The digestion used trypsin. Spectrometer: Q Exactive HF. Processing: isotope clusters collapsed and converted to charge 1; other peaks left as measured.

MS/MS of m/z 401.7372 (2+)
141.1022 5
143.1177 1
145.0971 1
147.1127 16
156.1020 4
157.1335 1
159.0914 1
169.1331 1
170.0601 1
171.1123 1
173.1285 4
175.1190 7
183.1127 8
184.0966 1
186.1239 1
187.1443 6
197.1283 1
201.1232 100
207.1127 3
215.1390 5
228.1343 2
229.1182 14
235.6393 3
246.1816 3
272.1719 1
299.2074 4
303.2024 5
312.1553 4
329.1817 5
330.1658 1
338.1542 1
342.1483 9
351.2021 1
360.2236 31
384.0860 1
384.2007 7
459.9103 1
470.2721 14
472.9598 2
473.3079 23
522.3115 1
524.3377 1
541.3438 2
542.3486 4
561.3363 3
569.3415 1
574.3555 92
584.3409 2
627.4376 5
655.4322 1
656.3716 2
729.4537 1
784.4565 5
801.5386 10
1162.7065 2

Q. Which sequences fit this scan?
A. DLTLGGVK (confident, 99%)

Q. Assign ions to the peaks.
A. 201.1232 = a2 | 574.3555 = y6 | 360.2236 = y4 | 473.3079 = y5 | 147.1127 = y1 | 229.1182 = b2 | 187.1443 = internal LT-CO | 215.1390 = internal LT | 303.2024 = y3 | 329.1817 = internal TLGG | 312.1553 = b3-H2O | 246.1816 = y2 | 228.1343 = internal LGG | 330.1658 = b3 | 197.1283 = internal LT-H2O | 143.1177 = internal LG-CO | 171.1123 = internal LG

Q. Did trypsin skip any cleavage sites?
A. Zero.